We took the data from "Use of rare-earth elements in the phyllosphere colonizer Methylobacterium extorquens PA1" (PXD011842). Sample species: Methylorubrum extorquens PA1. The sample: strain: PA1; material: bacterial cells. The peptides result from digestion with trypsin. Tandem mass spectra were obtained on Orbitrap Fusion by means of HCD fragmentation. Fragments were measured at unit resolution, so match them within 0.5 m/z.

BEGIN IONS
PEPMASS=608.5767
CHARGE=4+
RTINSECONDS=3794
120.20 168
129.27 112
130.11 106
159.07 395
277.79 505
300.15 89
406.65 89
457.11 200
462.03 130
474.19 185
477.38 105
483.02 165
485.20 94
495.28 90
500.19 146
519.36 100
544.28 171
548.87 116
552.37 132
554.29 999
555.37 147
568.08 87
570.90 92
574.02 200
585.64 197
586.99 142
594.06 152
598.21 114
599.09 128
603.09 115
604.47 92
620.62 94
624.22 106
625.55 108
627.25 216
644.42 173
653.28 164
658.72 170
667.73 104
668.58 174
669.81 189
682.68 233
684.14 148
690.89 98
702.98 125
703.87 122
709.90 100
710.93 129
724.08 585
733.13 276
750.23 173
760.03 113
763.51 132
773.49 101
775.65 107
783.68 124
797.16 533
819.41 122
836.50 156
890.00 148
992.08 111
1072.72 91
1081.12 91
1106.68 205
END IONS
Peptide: TLRETALHAIEQTQWVPPQGR 99%
Molecular formula: C107H171N33O32
Theoretical neutral mass: 2430.2768 Da
Bonds covered: 9 of 20
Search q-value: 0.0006
Species: Methylorubrum extorquens
Observed mass: 2430.278 Da
Order not shown by the fragments: T1-E4, T5-I10, P18-R21
Labelled peaks:
| m/z | ion |
|---|---|
| 159.07 | immonium W |
| 277.79 | y5++ |
| 457.11 | y4 |
| 500.19 | b4 |
| 554.29 | y5 |
| 555.37 | y5 13C |
| 599.09 | y10++ |
| 653.28 | y6 |
| 682.68 | b12++ |
| 724.08 | b13-H2O++ |
| 733.13 | b13++ |
| 797.16 | b14++ |
| 890.00 | b15++ |
| 1106.68 | b10 |